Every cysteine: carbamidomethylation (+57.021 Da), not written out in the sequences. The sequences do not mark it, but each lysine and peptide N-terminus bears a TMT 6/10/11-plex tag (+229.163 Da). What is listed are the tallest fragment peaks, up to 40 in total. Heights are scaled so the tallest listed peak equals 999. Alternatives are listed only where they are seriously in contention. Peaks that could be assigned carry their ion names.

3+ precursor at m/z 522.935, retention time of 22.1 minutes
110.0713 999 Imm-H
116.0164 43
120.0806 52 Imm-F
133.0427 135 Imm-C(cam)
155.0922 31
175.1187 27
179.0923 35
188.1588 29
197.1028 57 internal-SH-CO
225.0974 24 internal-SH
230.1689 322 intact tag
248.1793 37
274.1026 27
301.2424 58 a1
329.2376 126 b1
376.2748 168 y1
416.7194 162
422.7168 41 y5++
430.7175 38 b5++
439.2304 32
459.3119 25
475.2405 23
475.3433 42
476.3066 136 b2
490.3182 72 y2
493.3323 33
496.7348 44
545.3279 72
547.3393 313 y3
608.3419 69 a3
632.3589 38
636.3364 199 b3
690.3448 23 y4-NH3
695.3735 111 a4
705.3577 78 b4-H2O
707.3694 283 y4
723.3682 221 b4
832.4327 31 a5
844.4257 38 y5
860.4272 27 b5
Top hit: VFCSHCGNK - high, 99%
Explained intensity: 84%
Bonds covered: 8 of 8
Species: Homo sapiens
Residues the ladder does not order: none

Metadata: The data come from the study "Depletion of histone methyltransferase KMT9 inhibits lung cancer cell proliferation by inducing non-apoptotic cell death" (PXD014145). This sample is of Homo sapiens origin. The study asks what the histone methyltransferase KMT9 does in lung cancer cells. A549 lung adenocarcinoma cells were transfected with control siRNA or siRNA against KMT9alpha (4 replicates each), and proteomes were compared by TMT multiplexing alongside RNA-Seq and functional assays. Protease: trypsin. Instrument: Q Exactive (fragmentation by HCD).